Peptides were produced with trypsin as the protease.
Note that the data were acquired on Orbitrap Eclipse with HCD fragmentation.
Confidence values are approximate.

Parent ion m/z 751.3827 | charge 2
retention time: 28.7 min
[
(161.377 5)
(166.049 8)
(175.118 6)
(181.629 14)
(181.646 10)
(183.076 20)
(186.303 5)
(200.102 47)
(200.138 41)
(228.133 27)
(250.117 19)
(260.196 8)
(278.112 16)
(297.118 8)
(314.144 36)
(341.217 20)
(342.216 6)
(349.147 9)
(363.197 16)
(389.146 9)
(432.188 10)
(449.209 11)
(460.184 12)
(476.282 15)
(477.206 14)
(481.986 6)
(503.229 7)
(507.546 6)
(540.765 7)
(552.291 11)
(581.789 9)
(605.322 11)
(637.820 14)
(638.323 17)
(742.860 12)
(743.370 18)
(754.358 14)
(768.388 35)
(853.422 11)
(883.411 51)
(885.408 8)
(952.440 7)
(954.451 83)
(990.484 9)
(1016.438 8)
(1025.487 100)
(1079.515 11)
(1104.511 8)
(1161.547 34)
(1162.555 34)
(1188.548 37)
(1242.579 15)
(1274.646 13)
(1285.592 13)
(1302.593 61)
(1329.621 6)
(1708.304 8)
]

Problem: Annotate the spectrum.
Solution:
a2+	200.138
b2+	228.133
y2+	260.196
b3+	341.217
y11++	637.820
y11++ isotope	638.323
y6+	754.358
y7+	853.422
y8+	990.484
b10+	1079.515
y10+	1161.547
y10+ isotope	1162.555
b11+	1242.579
y11+	1274.646

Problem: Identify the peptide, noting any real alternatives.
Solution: {"NLIGNHVSDEYIK": "99%"}